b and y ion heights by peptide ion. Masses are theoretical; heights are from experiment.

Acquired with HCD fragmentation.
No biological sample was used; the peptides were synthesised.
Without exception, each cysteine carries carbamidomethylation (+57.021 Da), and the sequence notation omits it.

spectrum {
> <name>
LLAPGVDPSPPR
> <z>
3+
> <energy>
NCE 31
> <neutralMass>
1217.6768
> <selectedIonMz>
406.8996
175.119 <15> = y1
227.175 <27> = b2
272.172 <4> = y2
277.158 <6> = y5++
334.672 <7> = y6++
369.224 <30> = y3
384.206 <5> = y7++
412.717 <18> = y8++
461.243 <100> = y9++
496.762 <19> = y10++
553.304 <8> = y11++
553.309 <8> = y5
668.336 <34> = y6
767.405 <4> = y7
824.426 <25> = y8
921.479 <10> = y9
}

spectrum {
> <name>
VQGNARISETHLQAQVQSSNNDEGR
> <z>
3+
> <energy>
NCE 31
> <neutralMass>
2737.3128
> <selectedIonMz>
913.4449
175.119 <23> = y1
228.134 <12> = b2
232.140 <19> = y2
361.183 <35> = y3
597.305 <82> = b11++
653.847 <54> = b12++
717.876 <100> = b13++
753.395 <48> = b14++
791.328 <23> = y7
817.424 <92> = b15++
841.896 <9> = y15++
866.958 <32> = b16++
878.360 <59> = y8
892.420 <22> = y16++
930.987 <25> = b17++
955.496 <25> = b9
1006.418 <73> = y9
1056.543 <36> = b10
1105.487 <61> = y10
1193.602 <22> = b11
1233.545 <35> = y11
1304.583 <62> = y12
1306.686 <23> = b12
1432.641 <37> = y13
1545.725 <12> = y14
}

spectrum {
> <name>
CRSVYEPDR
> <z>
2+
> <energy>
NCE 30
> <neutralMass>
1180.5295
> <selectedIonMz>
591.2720
175.119 <100> = y1
317.139 <6> = b2
387.199 <88> = y3
503.239 <6> = b4
511.257 <5> = y8++
666.303 <6> = b5
679.305 <14> = y5
778.373 <7> = y6
795.345 <89> = b6
865.405 <35> = y7
1007.425 <91> = b8
}

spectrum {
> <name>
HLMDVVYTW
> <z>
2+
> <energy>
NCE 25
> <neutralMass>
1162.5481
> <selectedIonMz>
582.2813
205.097 <80> = y1
251.150 <11> = b2
306.145 <93> = y2
348.181 <4> = b6++
382.191 <2> = b3
429.713 <9> = b7++
469.208 <11> = y3
480.236 <15> = b8++
497.218 <6> = b4
596.286 <32> = b5
667.345 <8> = y5
695.354 <100> = b6
858.418 <86> = b7
959.466 <57> = b8
}